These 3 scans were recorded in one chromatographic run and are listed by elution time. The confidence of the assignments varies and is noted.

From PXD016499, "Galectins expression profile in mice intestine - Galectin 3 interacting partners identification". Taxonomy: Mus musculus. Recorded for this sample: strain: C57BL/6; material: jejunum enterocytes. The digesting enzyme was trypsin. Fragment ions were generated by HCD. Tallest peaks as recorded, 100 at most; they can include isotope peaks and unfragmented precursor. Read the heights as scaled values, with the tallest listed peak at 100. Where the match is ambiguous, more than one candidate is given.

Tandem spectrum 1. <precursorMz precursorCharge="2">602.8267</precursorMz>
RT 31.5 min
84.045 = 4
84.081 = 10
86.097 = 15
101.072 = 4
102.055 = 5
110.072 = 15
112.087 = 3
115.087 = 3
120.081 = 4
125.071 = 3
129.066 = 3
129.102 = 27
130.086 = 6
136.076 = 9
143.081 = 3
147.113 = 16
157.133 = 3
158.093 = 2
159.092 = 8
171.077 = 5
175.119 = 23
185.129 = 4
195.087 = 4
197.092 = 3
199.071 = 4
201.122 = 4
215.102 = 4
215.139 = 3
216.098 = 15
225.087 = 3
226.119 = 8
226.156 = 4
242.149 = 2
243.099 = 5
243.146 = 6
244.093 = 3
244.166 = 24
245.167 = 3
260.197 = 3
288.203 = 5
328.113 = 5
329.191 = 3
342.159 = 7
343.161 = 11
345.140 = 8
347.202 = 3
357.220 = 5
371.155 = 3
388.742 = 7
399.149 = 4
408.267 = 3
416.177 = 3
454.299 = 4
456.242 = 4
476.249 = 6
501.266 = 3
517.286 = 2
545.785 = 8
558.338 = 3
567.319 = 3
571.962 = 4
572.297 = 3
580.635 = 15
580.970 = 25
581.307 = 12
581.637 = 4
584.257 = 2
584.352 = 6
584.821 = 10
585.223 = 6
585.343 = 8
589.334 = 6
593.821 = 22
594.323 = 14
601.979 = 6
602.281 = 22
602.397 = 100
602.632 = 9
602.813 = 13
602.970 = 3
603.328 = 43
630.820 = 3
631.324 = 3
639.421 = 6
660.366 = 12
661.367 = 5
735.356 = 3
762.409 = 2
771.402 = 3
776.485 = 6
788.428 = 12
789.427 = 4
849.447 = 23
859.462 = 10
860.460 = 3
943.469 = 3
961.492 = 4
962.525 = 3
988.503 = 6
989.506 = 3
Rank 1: [+42.0106]-EAWHGKPLPK
Confidence in the match: 0.35
Observed mass: 1203.639 Da
Peak labels: 84.05 (immonium E-H2O), 84.08 (immonium K-NH3), 86.10 (immonium L/I), 102.06 (immonium E), 110.07 (immonium H), 129.10 (y1-H2O), 130.09 (y1-NH3), 147.11 (y1), 159.09 (immonium W), 215.10 (a2), 225.09 (b2-H2O), 226.16 (y2-H2O), 243.10 (b2), 244.17 (y2), 245.17 (y2 iso1), 388.74 (y7++), 454.30 (y4), 593.82 (prec-H2O++), 594.32 (prec-H2O++ iso1), 639.42 (y6), 776.49 (y7), 961.49 (b8)

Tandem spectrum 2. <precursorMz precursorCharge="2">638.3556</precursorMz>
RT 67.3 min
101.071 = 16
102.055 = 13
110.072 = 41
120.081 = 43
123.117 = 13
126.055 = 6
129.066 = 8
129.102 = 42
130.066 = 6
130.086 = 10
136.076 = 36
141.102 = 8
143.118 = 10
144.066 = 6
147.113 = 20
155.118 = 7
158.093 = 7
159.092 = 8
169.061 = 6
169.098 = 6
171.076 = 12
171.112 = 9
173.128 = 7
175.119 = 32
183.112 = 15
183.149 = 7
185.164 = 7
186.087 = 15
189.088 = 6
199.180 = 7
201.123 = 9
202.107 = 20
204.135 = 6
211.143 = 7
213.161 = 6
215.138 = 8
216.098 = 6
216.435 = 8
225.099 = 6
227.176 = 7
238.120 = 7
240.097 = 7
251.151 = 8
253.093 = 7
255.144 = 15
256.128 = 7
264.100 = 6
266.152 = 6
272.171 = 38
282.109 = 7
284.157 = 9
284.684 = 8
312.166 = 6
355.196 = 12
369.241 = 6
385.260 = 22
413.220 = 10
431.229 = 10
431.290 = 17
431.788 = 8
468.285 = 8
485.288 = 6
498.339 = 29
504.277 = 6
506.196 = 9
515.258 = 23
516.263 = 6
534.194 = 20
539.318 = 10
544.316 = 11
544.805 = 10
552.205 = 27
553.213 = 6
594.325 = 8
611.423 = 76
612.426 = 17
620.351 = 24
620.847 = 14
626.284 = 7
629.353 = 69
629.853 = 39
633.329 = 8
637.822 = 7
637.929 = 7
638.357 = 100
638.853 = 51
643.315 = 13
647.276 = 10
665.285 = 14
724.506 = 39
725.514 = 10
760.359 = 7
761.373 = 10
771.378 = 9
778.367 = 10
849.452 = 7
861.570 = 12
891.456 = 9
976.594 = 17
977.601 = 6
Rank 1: [+42.0106]-EQDHIIIIPR
Confidence in the match: 0.85
Monoisotopic mass: 1274.6983 Da | Backbone bonds with an ion: 8 of 9 | Observed mass: 1274.697 Da | Order not fixed by the main ion series: E1-Q2
Peak labels: 101.07 (immonium Q), 102.06 (immonium E), 110.07 (immonium H), 144.07 (a1), 158.09 (y1-NH3), 175.12 (y1), 183.15 (internal IP-CO), 199.18 (internal II-CO), 211.14 (internal IP), 225.10 (internal DH-CO), 227.18 (internal II), 251.15 (internal HI), 253.09 (internal DH), 255.14 (y2-NH3), 272.17 (y2), 282.11 (b2-H2O), 385.26 (y3), 431.29 (y7++), 431.79 (y7++ iso1), 498.34 (y4), 534.19 (b4-H2O), 544.32 (y9-NH3++), 552.21 (b4), 553.21 (b4 iso1), 611.42 (y5), 612.43 (y5 iso1), 629.35 (prec-H2O++), 629.85 (prec-H2O++ iso1), 638.36 (prec++), 647.28 (b5-H2O), 665.29 (b5), 724.51 (y6), 725.51 (y6 iso1), 760.36 (b6-H2O), 778.37 (b6), 861.57 (y7), 891.46 (b7), 976.59 (y8), 977.60 (y8 iso1)

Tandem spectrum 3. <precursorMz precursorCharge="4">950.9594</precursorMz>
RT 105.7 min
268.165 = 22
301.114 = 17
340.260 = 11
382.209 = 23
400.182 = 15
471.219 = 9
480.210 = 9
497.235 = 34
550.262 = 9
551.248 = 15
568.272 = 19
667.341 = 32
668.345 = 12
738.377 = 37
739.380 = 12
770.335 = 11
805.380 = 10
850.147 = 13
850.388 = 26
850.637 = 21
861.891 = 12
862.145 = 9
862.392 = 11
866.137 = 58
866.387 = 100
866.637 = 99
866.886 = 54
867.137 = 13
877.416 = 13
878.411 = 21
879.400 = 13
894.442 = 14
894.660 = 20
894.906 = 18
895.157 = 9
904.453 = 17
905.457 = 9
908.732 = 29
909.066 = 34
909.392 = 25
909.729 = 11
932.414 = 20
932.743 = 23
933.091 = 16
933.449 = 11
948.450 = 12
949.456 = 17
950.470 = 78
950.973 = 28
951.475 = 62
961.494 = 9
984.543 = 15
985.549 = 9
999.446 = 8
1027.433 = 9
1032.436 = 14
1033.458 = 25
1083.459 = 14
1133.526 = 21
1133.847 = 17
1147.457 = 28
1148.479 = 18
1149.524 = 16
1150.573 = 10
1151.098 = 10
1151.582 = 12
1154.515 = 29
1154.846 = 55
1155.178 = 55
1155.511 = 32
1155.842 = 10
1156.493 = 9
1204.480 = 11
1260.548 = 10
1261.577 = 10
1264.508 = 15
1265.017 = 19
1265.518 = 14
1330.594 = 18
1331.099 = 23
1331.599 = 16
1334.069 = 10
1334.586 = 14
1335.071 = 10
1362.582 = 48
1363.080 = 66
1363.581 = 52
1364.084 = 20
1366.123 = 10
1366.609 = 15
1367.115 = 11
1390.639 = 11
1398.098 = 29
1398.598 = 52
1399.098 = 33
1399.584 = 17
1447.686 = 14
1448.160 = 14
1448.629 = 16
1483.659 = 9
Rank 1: ILIPGINDAVAPVTDEEH[+57.0215]ALYDHIDFDM[+15.9949]EEFAK
Confidence in the match: 0.15
Also possible: ILIPGINDAVAPVTDEEHALYD[+57.0215]HIDFDM[+15.9949]EEFAK 0.10; ILIPGINDAVAPVTDE[+57.0215]EHALYDHIDFDM[+15.9949]EEFAK 0.05; ILIPGINDAVAPVTDEE[+57.0215]HALYDHIDFDM[+15.9949]EEFAK 0.05
These differ only in where the modification sits.
Observed mass: 3799.808 Da
Peak labels (best match): 268.17 (internal IPG), 301.11 (internal NDA), 340.26 (b3), 382.21 (internal PGIN), 400.18 (internal GIND), 497.24 (internal PGIND), 568.27 (internal PGINDA), 770.34 (y6), 866.14 (y30++++), 866.39 (y30++++ iso1), 866.64 (y30++++ iso2), 866.89 (y30++++ iso3), 894.91 (y14++), 908.73 (y22+++), 909.07 (y22+++ iso1), 909.39 (y22+++ iso2), 909.73 (y22+++ iso3), 932.41 (y23+++), 932.74 (y23+++ iso1), 1027.43 (y16++), 1032.44 (y8), 1083.46 (y17-NH3++), 1147.46 (y9), 1154.52 (y30+++), 1154.85 (y30+++ iso1), 1155.18 (y30+++ iso2), 1155.51 (y30+++ iso3), 1156.49 (y18++), 1260.55 (y10), 1264.51 (y20++), 1265.02 (y20++ iso1), 1265.52 (y20++ iso2), 1330.59 (y22-CH4SO++), 1331.10 (y22-CH4SO++ iso1), 1331.60 (y22-CH4SO++ iso2), 1362.58 (y22++), 1363.08 (y22++ iso1), 1363.58 (y22++ iso2), 1364.08 (y22++ iso3), 1398.10 (y23++), 1398.60 (y23++ iso1), 1399.10 (y23++ iso2), 1448.63 (y12-CH4SO)